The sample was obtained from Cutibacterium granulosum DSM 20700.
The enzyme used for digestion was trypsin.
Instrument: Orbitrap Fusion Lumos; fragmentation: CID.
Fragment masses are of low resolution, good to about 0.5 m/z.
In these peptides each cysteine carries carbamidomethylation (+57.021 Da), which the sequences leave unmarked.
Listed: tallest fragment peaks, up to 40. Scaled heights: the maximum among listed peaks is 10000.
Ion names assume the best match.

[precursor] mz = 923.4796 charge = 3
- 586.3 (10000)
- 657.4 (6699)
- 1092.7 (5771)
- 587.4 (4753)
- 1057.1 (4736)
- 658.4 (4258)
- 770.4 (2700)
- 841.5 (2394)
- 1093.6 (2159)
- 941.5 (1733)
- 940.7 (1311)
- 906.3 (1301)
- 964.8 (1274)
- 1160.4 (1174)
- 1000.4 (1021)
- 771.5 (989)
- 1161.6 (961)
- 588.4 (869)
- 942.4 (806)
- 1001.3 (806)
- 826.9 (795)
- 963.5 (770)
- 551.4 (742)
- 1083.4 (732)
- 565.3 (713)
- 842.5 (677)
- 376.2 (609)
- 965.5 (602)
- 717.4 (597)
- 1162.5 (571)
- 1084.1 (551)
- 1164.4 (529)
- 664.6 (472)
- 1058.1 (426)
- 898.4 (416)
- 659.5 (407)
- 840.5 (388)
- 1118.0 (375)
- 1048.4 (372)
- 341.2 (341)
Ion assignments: 376.2 y4 | 586.3 y6 | 587.4 y6 13C | 657.4 y7 | 770.4 y8 | 771.5 y8 13C | 841.5 y9 | 842.5 y9 13C | 906.3 b16-18^2 or b16-17^2 | 940.7 y10 | 963.5 y19^2 | 964.8 b17^2 | 1000.4 b18^2 | 1160.4 b9 | 1161.6 b9 13C
Putative IDs:
1. RVELDETWMPGWGATVVALAPLSGGR: 0.90
Mods: none
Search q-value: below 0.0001